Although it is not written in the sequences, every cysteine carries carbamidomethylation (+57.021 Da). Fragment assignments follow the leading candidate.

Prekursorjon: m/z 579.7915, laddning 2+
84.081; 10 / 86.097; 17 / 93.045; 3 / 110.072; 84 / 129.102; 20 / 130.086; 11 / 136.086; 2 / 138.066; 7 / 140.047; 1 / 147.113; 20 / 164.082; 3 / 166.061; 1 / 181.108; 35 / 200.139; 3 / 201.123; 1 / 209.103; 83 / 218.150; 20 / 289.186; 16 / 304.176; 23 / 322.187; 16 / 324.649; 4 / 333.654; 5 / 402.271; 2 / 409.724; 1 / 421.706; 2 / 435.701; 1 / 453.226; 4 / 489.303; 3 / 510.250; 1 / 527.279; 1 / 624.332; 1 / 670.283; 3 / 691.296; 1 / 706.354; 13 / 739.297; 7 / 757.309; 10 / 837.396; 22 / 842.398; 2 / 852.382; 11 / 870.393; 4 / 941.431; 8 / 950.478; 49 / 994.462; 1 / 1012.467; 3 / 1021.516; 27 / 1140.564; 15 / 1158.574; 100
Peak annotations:
147.113 → y1
218.150 → y2
289.186 → y3
402.271 → y4
489.303 → y5
706.354 → y7
837.396 → y8
950.478 → y9
1021.516 → y10
209.103 → b2
322.187 → b3
453.226 → b4
510.250 → b5
670.283 → b6
757.309 → b7
870.393 → b8
435.701 → b8²⁺
941.431 → b9
1012.467 → b10
129.102 → y1-H2O
130.086 → y1-NH3
200.139 → y2-H2O
201.123 → y2-NH3
304.176 → b3-H2O
739.297 → b7-H2O
852.382 → b8-H2O
994.462 → b10-H2O
181.108 → a2
842.398 → a8
1158.574 → parent
84.081 → K-NH3 immonium
86.097 → L/I immonium
110.072 → H immonium
Sequence: HALMGCSIAAK (confidence 99%)
Theoretical neutral mass: 1157.5685 Da
Precursor mass error: -0.1 ppm
Intensity explained: 93%
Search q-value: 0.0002
Protein: Uncharacterized protein (NEMVEDRAFT_v1g243450, A7S7W7)
Location: 208-218
Protein's organism: Nematostella vectensis
Measured neutral mass: 1157.568 Da

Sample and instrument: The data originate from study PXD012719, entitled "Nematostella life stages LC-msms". Species: Nematostella vectensis. Peptides were produced with trypsin as the protease. Run on Q Exactive. These are deconvoluted peaks, so an ion of higher charge, the precursor included, can appear at its 1+ m/z.